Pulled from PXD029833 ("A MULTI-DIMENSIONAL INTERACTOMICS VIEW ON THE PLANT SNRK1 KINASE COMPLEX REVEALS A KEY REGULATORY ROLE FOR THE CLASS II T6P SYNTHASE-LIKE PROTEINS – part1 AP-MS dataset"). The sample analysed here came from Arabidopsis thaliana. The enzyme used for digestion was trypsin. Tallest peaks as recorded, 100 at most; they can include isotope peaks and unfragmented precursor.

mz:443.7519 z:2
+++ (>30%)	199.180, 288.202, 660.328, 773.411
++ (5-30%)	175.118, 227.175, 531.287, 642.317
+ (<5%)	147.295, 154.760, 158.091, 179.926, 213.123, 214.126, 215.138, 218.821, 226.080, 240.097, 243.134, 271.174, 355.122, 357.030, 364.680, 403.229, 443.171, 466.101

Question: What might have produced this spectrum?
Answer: ILEQDIR
Probability: 0.99

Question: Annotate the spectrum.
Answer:
* 158.091 = y1-NH3
* 175.118 = y1
* 199.180 = a2
* 215.138 = internal LE-CO
* 227.175 = b2
* 243.134 = internal LE
* 271.174 = y2-NH3
* 288.202 = y2
* 403.229 = y3
* 531.287 = y4
* 642.317 = y5-H2O
* 660.328 = y5
* 773.411 = y6

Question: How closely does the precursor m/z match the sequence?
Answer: Compared with the calculated m/z (443.7533), the error amounts to -3.1 ppm.

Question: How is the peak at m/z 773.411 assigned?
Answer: For m/z 773.411, the assignment is y6: the last 6 residues (LEQDIR), charge 1+.

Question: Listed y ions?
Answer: y1, y2, y3, y4, y5 and y6.

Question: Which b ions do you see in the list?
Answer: b2.